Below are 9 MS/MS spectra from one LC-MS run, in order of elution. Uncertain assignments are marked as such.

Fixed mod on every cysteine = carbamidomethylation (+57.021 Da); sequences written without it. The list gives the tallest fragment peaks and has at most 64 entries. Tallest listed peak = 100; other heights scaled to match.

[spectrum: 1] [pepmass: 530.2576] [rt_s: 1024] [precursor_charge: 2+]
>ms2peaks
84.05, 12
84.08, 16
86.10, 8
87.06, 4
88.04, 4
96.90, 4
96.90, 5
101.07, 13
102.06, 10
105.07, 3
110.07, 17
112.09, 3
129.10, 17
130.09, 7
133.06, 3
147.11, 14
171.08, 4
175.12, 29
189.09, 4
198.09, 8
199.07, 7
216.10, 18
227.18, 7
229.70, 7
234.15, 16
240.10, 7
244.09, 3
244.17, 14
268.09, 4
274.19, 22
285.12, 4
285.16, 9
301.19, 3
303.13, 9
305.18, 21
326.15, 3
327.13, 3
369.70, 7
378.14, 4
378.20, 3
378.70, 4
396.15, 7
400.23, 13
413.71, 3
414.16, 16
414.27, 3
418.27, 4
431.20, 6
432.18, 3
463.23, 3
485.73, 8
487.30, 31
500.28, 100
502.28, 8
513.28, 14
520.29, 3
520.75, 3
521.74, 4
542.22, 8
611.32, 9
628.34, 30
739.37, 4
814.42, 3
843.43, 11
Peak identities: imm(E-H2O) (84.05), imm(Q) (101.07), a1 (102.06), imm(R-NH3) (112.09), y1 (175.12), a2 (189.09), internal SQ-H2O (198.09), b2-H2O (199.07), internal SQ (216.10), y2 (274.19), internal SSQ-H2O (285.12), internal SSQ (303.13), y6-H2O++ (369.70), y6++ (378.70), y7-NH3++ (413.71), b4-H2O (414.16), b4 (432.18), y4 (500.28), prec-NH3++ (521.74), b5-H2O (542.22), y5-NH3 (611.32), y5 (628.34), y6-NH3 (739.37), y7 (843.43)
Peptide: ESSQQPEVR
How sure: 0.99
Close rivals: none close

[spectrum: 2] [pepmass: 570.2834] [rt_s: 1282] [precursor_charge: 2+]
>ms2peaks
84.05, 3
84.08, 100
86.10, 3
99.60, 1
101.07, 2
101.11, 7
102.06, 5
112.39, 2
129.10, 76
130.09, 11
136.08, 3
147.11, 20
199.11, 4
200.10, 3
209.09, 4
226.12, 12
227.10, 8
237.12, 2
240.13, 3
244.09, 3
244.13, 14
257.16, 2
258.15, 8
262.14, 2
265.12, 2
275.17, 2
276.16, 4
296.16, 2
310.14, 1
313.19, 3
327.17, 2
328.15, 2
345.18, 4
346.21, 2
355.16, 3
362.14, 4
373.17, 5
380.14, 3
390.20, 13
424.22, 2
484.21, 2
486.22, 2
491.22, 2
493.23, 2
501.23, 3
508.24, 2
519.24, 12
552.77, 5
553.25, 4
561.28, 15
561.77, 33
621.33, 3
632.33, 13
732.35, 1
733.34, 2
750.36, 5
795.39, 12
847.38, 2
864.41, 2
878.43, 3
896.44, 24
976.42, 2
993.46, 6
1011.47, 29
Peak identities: imm(E-H2O) (84.05), imm(K-NH3) (84.08), imm(L/I) (86.10), a1 (101.11), imm(E) (102.06), y1-H2O (129.10), y1-NH3 (130.09), imm(Y) (136.08), y1 (147.11), b2-H2O (226.12), b2-NH3 (227.10), internal TY-CO (237.12), internal EN (244.09), b2 (244.13), y2-H2O (258.15), internal TY (265.12), y2 (276.16), b3-H2O (327.17), b3-NH3 (328.15), b3 (345.18), internal DTY-H2O (362.14), y3-NH3 (373.17), internal DTY (380.14), y3 (390.20), internal LENE (486.22), b4-NH3 (491.22), internal DTYL (493.23), y4-H2O (501.23), b4 (508.24), y4 (519.24), prec-H2O++ (561.28), prec-NH3++ (561.77), b5 (621.33), y5 (632.33), b6-H2O (732.35), b6-NH3 (733.34), b6 (750.36), y6 (795.39), b7 (864.41), y7-H2O (878.43), y7 (896.44), b8-NH3 (976.42), b8 (993.46), y8 (1011.47)
Peptide: KDTYLENEK
How sure: 0.99
Close rivals: none close

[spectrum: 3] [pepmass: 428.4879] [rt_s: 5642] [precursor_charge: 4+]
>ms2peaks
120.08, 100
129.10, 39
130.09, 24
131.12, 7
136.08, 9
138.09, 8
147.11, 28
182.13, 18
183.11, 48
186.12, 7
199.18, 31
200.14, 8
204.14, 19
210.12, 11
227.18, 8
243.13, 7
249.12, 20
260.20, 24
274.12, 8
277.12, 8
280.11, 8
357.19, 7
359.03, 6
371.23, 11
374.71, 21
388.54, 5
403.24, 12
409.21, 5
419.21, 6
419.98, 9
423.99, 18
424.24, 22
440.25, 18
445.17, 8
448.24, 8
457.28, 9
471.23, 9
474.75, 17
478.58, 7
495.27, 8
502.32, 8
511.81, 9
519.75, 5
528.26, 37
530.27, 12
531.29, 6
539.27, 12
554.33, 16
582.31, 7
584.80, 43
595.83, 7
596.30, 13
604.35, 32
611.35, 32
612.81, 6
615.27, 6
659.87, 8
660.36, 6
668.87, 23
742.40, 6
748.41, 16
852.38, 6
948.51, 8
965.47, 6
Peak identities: imm(F) (120.08), y1-H2O (129.10), y1-NH3 (130.09), y1 (147.11), a2 (200.14), b2-H2O (210.12), internal LE (243.13), internal FE-CO (249.12), y2 (260.20), internal FE (277.12), b3-H2O (357.19), y3-H2O (371.23), y10+++ (403.24), prec-H2O++++ (423.99), prec-NH3++++ (424.24), b8-H2O++ (471.23), y12+++ (495.27), y4 (502.32), y8++ (511.81), b10-H2O++ (596.30), y10++ (604.35), y11-H2O++ (659.87), y11-NH3++ (660.36), y11++ (668.87), y12++ (742.40)
Peptide: QVFEGQNRIHLEIK
How sure: 0.99
Close rivals: none close
Probable second peptide in the scan: ILCFHGPPGVGK (3+, m/z 427.90): y2 (204.14), b2 (227.18), y5 (457.28), y6 (554.33), y7 (611.35), y8 (748.41)

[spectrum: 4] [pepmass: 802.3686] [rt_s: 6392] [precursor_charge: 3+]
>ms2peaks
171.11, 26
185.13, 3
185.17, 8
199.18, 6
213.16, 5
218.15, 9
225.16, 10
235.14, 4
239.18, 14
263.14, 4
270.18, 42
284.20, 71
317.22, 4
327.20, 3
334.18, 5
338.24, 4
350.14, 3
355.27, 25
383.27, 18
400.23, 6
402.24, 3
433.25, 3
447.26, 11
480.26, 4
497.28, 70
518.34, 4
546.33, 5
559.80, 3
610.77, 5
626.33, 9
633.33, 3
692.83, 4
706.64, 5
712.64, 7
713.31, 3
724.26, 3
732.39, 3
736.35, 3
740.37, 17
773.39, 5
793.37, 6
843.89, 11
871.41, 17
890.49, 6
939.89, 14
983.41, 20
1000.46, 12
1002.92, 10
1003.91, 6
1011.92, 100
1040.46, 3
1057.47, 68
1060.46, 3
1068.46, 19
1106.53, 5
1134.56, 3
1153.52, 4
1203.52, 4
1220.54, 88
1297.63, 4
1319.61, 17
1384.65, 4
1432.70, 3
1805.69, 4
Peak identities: none
Peptide: no confident match

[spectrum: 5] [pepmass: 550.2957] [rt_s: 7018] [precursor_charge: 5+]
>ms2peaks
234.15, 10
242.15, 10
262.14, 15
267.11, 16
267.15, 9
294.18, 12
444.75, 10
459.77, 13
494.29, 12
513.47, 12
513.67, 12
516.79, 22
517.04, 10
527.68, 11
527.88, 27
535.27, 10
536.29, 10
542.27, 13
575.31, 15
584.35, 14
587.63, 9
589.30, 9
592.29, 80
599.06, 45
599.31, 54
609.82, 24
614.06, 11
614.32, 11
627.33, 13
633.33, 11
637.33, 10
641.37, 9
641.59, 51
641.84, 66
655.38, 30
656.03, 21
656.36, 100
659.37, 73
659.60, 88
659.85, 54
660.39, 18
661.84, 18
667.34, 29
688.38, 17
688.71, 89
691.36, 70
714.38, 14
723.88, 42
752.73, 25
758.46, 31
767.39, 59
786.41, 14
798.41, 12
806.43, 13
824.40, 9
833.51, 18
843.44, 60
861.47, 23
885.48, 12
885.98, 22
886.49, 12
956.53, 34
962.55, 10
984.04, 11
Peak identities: b3 (242.15), y23^5 (513.47), y23^5 isotope (513.67), y24^5 (527.68), y24^5 isotope (527.88), y5-H2O (584.35), b16+++ (587.63), y11++ (633.33), y6-H2O (641.37), y12++ (661.84), y19+++ (714.38), y20+++ (752.73), y7 (758.46), y21+++ (798.41)
Peptide: LAGLHDAILRMPHGYDTQVGERGLK
How sure: 0.90
Close rivals: none close
Probable second peptide in the scan: KADIGVAMGIVGSDVSK (3+, m/z 549.63): y2 (234.15), y5 (535.27), y6 (592.29), b7 (655.38), y7 (691.36), b9 (843.44), y9 (861.47), b10 (956.53)

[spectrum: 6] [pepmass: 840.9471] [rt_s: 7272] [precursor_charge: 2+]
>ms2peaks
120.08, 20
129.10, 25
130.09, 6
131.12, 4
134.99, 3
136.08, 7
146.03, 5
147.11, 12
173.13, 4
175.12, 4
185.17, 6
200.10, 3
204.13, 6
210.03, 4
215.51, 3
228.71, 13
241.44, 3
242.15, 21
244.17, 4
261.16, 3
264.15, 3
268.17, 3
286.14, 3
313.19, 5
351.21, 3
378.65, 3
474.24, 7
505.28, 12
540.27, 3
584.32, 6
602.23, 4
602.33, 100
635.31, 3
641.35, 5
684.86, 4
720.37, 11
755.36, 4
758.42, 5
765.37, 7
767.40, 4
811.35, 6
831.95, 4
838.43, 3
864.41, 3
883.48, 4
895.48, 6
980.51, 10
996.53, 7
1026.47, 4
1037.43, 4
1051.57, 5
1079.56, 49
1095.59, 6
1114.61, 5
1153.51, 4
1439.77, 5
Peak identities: imm(F) (120.08), y1-H2O (129.10), y1-NH3 (130.09), y1 (147.11), internal QA (200.10), y2 (204.13), b2 (242.15), b3 (313.19), y3 (351.21), internal SWVT (474.24), y5 (505.28), y6 (602.33), y12++ (641.35), y13++ (684.86), y14++ (720.37), y8 (758.42), prec-H2O++ (831.95), y9 (895.48), b9 (980.51), y10 (996.53), a10 (1051.57), b10 (1079.56), y11 (1095.59), y14 (1439.77)
Peptide: LQASWVTHGVPPGFGK
How sure: 0.99
Close rivals: none close

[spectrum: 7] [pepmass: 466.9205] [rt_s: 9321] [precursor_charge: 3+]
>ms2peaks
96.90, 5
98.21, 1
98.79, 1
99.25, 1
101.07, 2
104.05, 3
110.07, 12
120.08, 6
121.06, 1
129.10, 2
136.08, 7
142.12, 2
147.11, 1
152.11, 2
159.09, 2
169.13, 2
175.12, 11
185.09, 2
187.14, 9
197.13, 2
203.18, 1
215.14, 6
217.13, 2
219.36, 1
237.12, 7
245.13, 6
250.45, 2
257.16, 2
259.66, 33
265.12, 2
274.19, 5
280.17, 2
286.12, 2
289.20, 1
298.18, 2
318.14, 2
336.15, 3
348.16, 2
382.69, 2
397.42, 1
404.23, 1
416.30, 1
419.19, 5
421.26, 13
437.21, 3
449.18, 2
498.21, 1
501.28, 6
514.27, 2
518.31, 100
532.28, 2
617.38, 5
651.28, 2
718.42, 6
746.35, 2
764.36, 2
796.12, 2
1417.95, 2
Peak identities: imm(M) (104.05), imm(F) (120.08), imm(Y) (136.08), y1 (175.12), a2 (187.14), b2-H2O (197.13), b2 (215.14), internal PF-CO (217.13), internal TY-CO (237.12), internal PF (245.13), y2-NH3 (257.16), y4++ (259.66), internal TY (265.12), y2 (274.19), b3-H2O (298.18), internal TYA-H2O (318.14), internal TYA (336.15), y3-NH3 (404.23), y3 (421.26), internal TTYA (437.21), y4-NH3 (501.28), y4 (518.31), b5-H2O (532.28), y5 (617.38), y6 (718.42), b7-H2O (764.36)
Peptide: LTTYAMTVPFVR
How sure: 0.99
Close rivals: none close

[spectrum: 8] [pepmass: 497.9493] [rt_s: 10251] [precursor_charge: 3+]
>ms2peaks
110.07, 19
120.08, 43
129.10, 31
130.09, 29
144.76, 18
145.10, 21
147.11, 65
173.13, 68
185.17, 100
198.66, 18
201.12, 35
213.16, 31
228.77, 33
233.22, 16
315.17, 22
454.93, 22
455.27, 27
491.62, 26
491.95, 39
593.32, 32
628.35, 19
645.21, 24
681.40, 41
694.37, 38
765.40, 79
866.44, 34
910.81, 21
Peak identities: y1-H2O (129.10), y1-NH3 (130.09), y1 (147.11), internal LS-CO (173.13), a2 (185.17), internal LS (201.12), b2 (213.16), internal SIN (315.17), prec-H2O+++ (491.95), y5 (593.32), y6 (694.37), y7 (765.40), y8 (866.44)
Peptide: VLSINVTATAMMIK
How sure: 0.90
Close rivals: none close

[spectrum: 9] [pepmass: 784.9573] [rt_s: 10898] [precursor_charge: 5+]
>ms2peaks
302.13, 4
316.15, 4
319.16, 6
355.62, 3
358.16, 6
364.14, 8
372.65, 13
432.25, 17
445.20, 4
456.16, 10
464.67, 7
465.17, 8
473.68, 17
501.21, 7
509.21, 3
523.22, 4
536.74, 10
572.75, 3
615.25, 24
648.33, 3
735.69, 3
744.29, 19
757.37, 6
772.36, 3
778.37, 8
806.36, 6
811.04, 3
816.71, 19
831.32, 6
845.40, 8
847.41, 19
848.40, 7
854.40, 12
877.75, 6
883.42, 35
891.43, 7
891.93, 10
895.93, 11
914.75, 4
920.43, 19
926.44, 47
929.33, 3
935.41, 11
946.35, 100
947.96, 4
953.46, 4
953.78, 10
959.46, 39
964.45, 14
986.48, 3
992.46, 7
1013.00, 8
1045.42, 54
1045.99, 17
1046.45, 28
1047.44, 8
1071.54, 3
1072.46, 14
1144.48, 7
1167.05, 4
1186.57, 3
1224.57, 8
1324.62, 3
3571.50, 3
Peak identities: y3-NH3 (302.13), internal VES (316.15), y3 (319.16), y9+++ (358.16), b6-NH3++ (364.14), b6++ (372.65), y4 (432.25), internal ESLD (445.20), b8-H2O++ (464.67), b8-NH3++ (465.17), b8++ (473.68), b4 (501.21), b9++ (523.22), y9++ (536.74), b10++ (572.75), b5 (615.25), b6 (744.29), y13-H2O++ (757.37), y20+++ (778.37), y7 (806.36), y21+++ (816.71), b7 (831.32), y15++ (845.40), y22+++ (854.40), y23+++ (883.42), y16++ (895.93), y24+++ (926.44), b8-NH3 (929.33), y8 (935.41), b8 (946.35), y25+++ (959.46), y17++ (964.45), y26+++ (992.46), b9 (1045.42), y18++ (1045.99), y9 (1072.46), b10 (1144.48), y20++ (1167.05), y21++ (1224.57), y23++ (1324.62)
Peptide: RDDNNESDVVESLDEIYHTGTFAQIHEMQDLGDK
How sure: 0.99
Close rivals: none close

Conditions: The sample was sourced from Mus musculus. Experimental condition: material: primary hepatocytes; genotype: liver-specific Cluh knockout. Cleaved with trypsin. Instrument used: Q Exactive. Fragmentation used: HCD.